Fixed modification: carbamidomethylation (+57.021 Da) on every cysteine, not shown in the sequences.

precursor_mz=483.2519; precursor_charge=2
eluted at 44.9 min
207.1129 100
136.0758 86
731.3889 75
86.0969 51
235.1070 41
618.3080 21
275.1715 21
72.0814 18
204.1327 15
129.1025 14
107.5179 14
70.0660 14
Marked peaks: y2 +GK (204.13), y3 +A (275.17), y6 +DEV (618.31), y7 +L (731.39), b2 +AY (235.11), y1-18 (129.10), a2 (207.11), imm V (72.08), imm L/I (86.10), imm Y (136.08)
Putative peptide: AYLDEVAGK
Est. probability: 99%
Modified residues: none
Matched intensity: 94%
Observed mass: 964.489 Da
Order not shown by the fragments: A1-Y2, D4-V6, G8-K9

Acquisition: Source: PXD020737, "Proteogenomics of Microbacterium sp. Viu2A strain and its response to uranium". The specimen is from Microbacterium sp. Conditions of this sample: strain: Viu2A. The proteins had been digested by trypsin. The data come from Q Exactive HF.